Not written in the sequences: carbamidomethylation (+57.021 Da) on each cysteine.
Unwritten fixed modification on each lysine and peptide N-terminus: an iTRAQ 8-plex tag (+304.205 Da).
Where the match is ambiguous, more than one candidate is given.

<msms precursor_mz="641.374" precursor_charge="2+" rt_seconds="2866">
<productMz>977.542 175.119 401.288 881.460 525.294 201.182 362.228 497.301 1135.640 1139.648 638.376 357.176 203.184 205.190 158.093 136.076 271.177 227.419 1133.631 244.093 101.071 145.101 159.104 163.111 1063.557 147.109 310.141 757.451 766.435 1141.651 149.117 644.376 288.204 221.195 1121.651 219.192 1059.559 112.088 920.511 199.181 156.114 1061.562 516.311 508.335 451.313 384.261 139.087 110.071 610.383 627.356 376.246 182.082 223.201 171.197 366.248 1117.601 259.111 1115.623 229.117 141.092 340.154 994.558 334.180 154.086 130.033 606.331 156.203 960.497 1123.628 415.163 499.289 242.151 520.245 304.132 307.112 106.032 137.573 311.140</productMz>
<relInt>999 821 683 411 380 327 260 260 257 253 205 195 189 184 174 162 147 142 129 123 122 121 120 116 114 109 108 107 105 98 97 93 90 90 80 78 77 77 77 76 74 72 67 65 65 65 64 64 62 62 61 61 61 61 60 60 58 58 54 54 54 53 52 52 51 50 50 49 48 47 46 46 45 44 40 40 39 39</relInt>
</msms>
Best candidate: GYIQDLLR
Reliability: 0.99
Other candidates: none
Elemental formula: C51[13C]7H96N15[15N]O16
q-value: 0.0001
Observed mass: 1280.733 Da
Residues whose order the peaks leave open: none
Fragment annotation:
- 175.12: y1
- 288.20: y2
- 401.29: y3
- 516.31: y4
- 644.38: y5
- 757.45: y6
- 920.51: y7
- 362.23: b1
- 525.29: b2
- 638.38: b3
- 766.44: b4
- 881.46: b5
- 994.56: b6
- 158.09: y1-17
- 271.18: y2-17
- 384.26: y3-17
- 499.29: y4-17
- 627.36: y5-17
- 497.30: a2
- 610.38: a3
- 229.12: int(DL)
- 242.15: int(IQ)
- 244.09: int(QD)
- 357.18: int(IQD)
- 101.07: immonium Q
- 112.09: immonium R-17
- 136.08: immonium Y

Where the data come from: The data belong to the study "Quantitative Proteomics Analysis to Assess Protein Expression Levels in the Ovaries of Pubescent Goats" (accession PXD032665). The origin of the sample is Capra hircus. Sample details: strain: Anhui white goat; material: ovary; itraq mix: prepubertal and pubertal ovaries. Digestion of the proteins employed trypsin. Instrument: Q Exactive HF.